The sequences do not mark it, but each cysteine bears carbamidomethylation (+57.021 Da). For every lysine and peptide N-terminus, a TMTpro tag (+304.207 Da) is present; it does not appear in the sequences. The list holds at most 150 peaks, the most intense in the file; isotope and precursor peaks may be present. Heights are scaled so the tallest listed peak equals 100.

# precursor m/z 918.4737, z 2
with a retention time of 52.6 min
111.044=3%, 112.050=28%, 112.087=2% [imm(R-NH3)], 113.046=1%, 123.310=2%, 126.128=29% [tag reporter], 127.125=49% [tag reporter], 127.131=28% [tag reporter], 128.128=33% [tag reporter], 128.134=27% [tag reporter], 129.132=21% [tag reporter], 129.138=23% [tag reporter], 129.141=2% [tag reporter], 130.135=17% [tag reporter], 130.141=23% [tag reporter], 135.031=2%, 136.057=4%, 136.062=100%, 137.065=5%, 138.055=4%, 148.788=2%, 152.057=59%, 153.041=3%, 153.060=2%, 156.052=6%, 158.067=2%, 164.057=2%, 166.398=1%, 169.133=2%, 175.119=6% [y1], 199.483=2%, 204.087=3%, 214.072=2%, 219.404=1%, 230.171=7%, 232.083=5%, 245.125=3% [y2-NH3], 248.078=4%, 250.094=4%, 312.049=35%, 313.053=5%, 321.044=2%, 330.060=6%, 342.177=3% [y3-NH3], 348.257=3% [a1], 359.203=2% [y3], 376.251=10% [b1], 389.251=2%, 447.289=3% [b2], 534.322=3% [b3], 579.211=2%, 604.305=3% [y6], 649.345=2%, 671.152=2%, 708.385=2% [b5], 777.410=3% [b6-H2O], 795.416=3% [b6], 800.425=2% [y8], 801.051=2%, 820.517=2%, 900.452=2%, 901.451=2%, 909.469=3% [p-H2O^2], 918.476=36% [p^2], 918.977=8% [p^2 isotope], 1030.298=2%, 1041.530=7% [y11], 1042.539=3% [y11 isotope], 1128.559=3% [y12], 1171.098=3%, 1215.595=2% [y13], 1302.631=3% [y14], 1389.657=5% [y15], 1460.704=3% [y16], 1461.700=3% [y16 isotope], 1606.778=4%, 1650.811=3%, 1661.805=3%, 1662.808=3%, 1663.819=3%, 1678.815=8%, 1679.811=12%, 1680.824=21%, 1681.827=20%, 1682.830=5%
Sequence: AASSSSPGSPVASSPSR (prob. 99%)
Mods: only the fixed ones | Explained intensity: 48% | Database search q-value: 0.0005 | Neutral mass: 1834.933 Da | Order taken from the database: P7-S9, P10-V11, A12-S14, P15-S16

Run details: The sample comes from Homo sapiens. Proteolysis was carried out with trypsin. Note that the data were acquired on Orbitrap Exploris 480 with HCD fragmentation.